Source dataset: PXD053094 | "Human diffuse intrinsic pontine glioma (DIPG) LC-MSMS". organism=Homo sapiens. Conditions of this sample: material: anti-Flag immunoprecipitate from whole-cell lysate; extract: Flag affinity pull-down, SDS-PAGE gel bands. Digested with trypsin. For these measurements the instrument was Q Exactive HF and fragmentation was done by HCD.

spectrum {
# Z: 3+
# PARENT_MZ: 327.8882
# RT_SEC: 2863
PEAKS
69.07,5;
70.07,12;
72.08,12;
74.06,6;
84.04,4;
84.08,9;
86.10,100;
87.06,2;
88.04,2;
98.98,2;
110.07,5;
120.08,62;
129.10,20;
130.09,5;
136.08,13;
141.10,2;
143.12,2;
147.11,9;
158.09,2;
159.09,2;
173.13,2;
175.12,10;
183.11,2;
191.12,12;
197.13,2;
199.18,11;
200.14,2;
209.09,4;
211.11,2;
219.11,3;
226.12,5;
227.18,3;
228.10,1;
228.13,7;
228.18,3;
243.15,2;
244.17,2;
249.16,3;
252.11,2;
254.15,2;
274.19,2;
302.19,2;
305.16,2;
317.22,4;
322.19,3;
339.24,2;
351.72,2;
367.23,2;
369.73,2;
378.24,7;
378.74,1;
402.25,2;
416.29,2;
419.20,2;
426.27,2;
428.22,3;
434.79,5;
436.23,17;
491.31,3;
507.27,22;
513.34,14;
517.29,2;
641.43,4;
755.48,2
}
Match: ILNKPVGLK
Confidence in the match: firm, 99%
Formula: C46H84N12O11; Theoretical neutral mass: 980.6383 Da; Mass error: +4.6 ppm; Share of listed intensity explained: 52%; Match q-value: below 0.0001; Observed mass: 980.643 Da
Peak identities: 70.07 imm. P | 72.08 imm. V | 74.06 y_1²⁺ | 84.08 imm. K-NH3 | 86.10 imm. L/I | 87.06 imm. N | 129.10 y_1-H2O | 130.09 y_1-NH3 | 147.11 y_1 | 197.13 int(PV) | 199.18 a_2 | 200.14 int(LN-CO) | 227.18 b_2 | 228.13 int(LN) | 243.15 int(NK) | 254.15 int(PVG) | 317.22 y_3 | 367.23 int(PVGL) | 369.73 y_7-NH3²⁺ | 416.29 y_4 | 426.27 y_8-NH3²⁺ | 434.79 y_8²⁺ | 513.34 y_5 | 641.43 y_6 | 755.48 y_7